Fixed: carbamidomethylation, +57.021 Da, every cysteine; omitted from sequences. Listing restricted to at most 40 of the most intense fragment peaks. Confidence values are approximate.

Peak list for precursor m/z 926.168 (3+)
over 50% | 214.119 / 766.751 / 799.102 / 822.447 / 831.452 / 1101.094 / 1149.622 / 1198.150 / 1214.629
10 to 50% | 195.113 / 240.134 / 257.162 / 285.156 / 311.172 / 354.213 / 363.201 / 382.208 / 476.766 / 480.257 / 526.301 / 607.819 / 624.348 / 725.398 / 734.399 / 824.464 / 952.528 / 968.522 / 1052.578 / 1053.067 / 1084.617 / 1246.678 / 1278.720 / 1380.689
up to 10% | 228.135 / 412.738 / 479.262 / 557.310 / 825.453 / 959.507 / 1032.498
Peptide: AAAAPPPPPAPAVQVQVPASHPTPPPSAR [very likely, 90%]
Modified residues: none; Formula: C126H198N36O35; Calculated monoisotopic mass: 2775.4820 Da; Share of listed intensity explained: 64%; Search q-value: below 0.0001; From protein: Type II/IV secretion system ATPase, TadA family (MXAN_0759, Q1DE98); Residues: 473-501; Neutral mass: 2775.482 Da; Order not fixed by the main ion series: P9-A10, P11-V17, P18-S20, P24-R29
Peak identities: 195.113 internal PP, 214.119 b3, 228.135 internal VQ, 240.134 internal AAP, 257.162 a4, 285.156 b4, 311.172 internal AAAP, 354.213 a5, 363.201 y7 2+, 382.208 b5, 479.262 b6, 480.257 y9 2+, 557.310 internal PPPPPA, 607.819 y12 2+, 624.348 y6, 725.398 y7, 822.447 y8, 959.507 y9, 968.522 y19 2+, 1052.578 y21 2+, 1101.094 y22 2+, 1149.622 y23 2+, 1198.150 y24 2+, 1214.629 y12, 1246.678 y25 2+

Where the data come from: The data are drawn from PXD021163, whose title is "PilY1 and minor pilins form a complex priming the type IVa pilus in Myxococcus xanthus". Sampled organism(s): Myxococcus xanthus DK 1622. Experimental condition: strain: DK1622 derivative. Enzymatic digestion was performed using trypsin. Instrument for these spectra: Q Exactive.